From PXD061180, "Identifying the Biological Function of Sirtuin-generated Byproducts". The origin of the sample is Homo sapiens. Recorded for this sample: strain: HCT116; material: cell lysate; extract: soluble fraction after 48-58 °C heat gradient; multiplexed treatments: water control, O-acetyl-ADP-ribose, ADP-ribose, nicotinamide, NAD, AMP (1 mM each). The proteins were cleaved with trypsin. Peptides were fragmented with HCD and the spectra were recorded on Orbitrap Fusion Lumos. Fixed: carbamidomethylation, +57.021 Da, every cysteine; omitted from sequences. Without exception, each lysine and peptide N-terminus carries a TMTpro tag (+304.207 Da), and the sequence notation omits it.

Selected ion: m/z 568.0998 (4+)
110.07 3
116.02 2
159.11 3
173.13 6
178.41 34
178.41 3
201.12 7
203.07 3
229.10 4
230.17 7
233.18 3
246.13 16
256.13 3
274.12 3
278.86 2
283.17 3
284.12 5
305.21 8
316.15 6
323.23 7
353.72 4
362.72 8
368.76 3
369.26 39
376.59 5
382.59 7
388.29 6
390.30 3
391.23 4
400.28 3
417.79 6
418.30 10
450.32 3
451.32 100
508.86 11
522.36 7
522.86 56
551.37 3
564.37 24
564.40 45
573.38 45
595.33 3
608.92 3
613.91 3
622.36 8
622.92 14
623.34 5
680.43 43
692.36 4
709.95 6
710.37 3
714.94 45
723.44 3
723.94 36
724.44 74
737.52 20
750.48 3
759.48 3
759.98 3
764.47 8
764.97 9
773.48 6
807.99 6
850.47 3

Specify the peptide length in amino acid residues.
Its length is 12 residues.

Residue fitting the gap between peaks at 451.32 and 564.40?
Gap 113.08: leucine or isoleucine (L/I), residue mass 113.08.

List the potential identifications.
1. KPPITVDSVCLK (confidence 99%)

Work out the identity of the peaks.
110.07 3 ?
116.02 2 ?
159.11 3 ?
173.13 6 int(TV-CO)
178.41 34 ?
178.41 3 ?
201.12 7 int(TV)
203.07 3 int(DS)
229.10 4 ?
230.17 7 ?
233.18 3 ?
246.13 16 int(CL-CO)
256.13 3 ?
274.12 3 int(CL)
278.86 2 ?
283.17 3 ?
284.12 5 ?
305.21 8 tag ion
316.15 6 int(TVD)
323.23 7 ?
353.72 4 ?
362.72 8 y3^2+
368.76 3 ?
369.26 39 b1^2+
376.59 5 ?
382.59 7 ?
388.29 6 ?
390.30 3 ?
391.23 4 ?
400.28 3 ?
417.79 6 b2^2+
418.30 10 ?
450.32 3 ?
451.32 100 y1
508.86 11 ?
522.36 7 ?
522.86 56 b4^2+
551.37 3 ?
564.37 24 b5-H2O^2+
564.40 45 y2
573.38 45 b5^2+
595.33 3 ?
608.92 3 ?
613.91 3 b6-H2O^2+
622.36 8 ?
622.92 14 b6^2+
623.34 5 int(PPITVD)
680.43 43 b7^2+
692.36 4 ?
709.95 6 ?
710.37 3 ?
714.94 45 b8-H2O^2+
723.44 3 ?
723.94 36 b8^2+
724.44 74 y3
737.52 20 b1
750.48 3 ?
759.48 3 ?
759.98 3 ?
764.47 8 b9-H2O^2+
764.97 9 b9-H2O^2+ 13C
773.48 6 b9^2+
807.99 6 ?
850.47 3 ?

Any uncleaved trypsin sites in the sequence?
Missed cleavages: none.

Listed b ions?
b1, b2, b4, b5, b6, b7, b8 and b9.

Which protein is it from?
Histone acetyltransferase KAT8 (KAT8, Q9H7Z6), residues 433 to 444.

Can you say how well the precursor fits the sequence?
The computed m/z is 568.0997; the error is therefore +0.2 ppm.